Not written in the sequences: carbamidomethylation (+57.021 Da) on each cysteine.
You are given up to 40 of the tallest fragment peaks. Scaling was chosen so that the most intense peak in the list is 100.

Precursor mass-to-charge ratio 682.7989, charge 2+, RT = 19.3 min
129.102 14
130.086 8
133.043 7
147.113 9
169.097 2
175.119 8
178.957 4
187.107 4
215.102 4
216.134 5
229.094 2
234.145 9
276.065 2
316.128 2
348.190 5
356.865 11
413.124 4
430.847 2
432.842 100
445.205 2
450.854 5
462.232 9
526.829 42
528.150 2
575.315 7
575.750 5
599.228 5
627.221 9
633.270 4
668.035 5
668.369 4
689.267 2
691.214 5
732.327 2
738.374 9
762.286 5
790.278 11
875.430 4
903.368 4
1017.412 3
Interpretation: VDCDHYINNSK [99%]
Chemical formula: C56H85N17O21S
Calculated monoisotopic mass: 1363.5827 Da
Precursor mass error: +0.4 ppm
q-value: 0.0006
Specificity: one end was not made by the enzyme
Fragment ions:
ion	m/z
y1	147.113
y2	234.145
y3	348.190
y4	462.232
y5	575.315
y6	738.374
y7	875.430
y9^2+	575.750
y10^2+	633.270
b2	215.102
b5	627.221
b6	790.278
b7	903.368
b8	1017.412
y1-H2O	129.102
y1-NH3	130.086
y2-H2O	216.134
y4-NH3	445.205
a2	187.107
a5	599.228
a6	762.286
int(NNS)	316.128
int(CDH)	413.124
int(DCDH)	528.150
imm. C(cam)	133.043

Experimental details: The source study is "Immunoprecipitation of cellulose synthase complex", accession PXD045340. Sample: Arabidopsis thaliana. Sample conditions: material: seedlings; genotype: expressing LTi6b-GFP; treatment: control bait LTi6b-GFP; time: 10 days old; extract: GFP-Trap immunoprecipitation, on-bead trypsin digest. Protease used: trypsin. Instrument: Q Exactive; fragmentation: HCD.